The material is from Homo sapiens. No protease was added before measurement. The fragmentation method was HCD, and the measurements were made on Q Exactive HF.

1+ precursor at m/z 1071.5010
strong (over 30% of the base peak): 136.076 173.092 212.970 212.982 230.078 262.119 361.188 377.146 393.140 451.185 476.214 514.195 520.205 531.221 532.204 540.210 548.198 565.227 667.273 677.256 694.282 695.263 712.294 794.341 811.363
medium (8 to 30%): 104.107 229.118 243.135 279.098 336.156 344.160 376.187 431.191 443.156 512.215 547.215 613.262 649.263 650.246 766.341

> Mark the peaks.
b2 (173.092) | b3 (336.156) | b4 (451.185) | b5 (565.227) | b6 (712.294) | b7 (811.363) | y2-H2O (243.135) | b5-H2O (547.215) | b5-NH3 (548.198) | b6-H2O (694.282) | b6-NH3 (695.263) | b7-NH3 (794.341) | int. NFV (361.188) | int. FVE (376.187) | int. DNF (377.146) | int. YDN (393.140) | int. DNFV (476.214) | int. YDNF (540.210) | Y immonium (136.076)

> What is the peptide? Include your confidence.
TAYDNFVEL
Confidence in the match: 0.99

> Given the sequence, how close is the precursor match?
m/z calculated: 1071.4993. Resulting error: +1.6 ppm.